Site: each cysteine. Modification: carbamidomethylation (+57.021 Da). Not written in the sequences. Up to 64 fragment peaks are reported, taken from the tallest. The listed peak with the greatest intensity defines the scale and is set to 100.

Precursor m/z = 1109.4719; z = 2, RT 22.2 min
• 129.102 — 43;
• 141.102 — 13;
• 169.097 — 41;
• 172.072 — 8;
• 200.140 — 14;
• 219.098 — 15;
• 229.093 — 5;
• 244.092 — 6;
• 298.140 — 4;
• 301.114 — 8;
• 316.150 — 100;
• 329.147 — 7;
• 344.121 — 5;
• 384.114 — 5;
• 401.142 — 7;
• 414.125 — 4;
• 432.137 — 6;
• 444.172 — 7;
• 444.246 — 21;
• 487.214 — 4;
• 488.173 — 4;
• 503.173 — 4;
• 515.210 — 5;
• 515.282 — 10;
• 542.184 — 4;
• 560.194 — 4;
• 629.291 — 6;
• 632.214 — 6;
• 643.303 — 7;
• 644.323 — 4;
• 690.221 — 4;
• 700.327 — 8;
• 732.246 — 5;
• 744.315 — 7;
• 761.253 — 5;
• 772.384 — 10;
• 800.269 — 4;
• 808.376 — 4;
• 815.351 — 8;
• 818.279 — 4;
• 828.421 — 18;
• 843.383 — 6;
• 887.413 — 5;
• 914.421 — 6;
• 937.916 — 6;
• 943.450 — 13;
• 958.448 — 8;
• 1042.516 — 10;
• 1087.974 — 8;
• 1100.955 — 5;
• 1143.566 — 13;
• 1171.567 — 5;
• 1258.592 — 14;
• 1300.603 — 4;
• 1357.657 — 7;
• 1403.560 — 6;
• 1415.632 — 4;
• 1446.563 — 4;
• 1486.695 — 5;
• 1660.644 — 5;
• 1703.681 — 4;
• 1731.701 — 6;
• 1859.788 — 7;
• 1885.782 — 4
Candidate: (+43.01)-GAGDGSDEEVDGKADGAEAKPAE - 99%
Mods: carbamylation on the N-terminus; Formula: C87H136N26O42; Precursor error: -0.6 ppm; Protein match: Myosin-9 (MYH9, P35579); Location: 1938-1960; Stretches of unproven order: G1-A2, G12-K13, G16-A17, A22-E23
Fragment assignments:
PA-CO internal 141.102
PA internal 169.097
b_2+ 172.072
KA internal 200.140
y_2+ 219.098
b_3+ 229.093
AGD internal 244.092
y_3-H2O+ 298.140
AGDG internal 301.114
y_3+ 316.150
GAEA internal 329.147
b_4+ 344.121
b_5+ 401.142
y_4+ 444.246
b_6+ 488.173
y_5+ 515.282
y_6+ 644.323
b_8+ 732.246
y_8+ 772.384
y_16++ 808.376
y_9+ 887.413
y_19++ 937.916
y_10+ 958.448
parent-NH3++ 1100.955
y_12+ 1143.566
y_13+ 1258.592
y_14+ 1357.657
b_15+ 1446.563
y_15+ 1486.695
b_20-NH3+ 1885.782

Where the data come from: Sampled organism(s): Homo sapiens. Sample details: clinical group: histologically normal; time: adult; material: CD4+ T cells; extract: basic reversed-phase peptide fractionation; method: basic reversed-phase fractionation, LTQ Orbitrap Elite; fraction: 14. How were the ions fragmented? By HCD.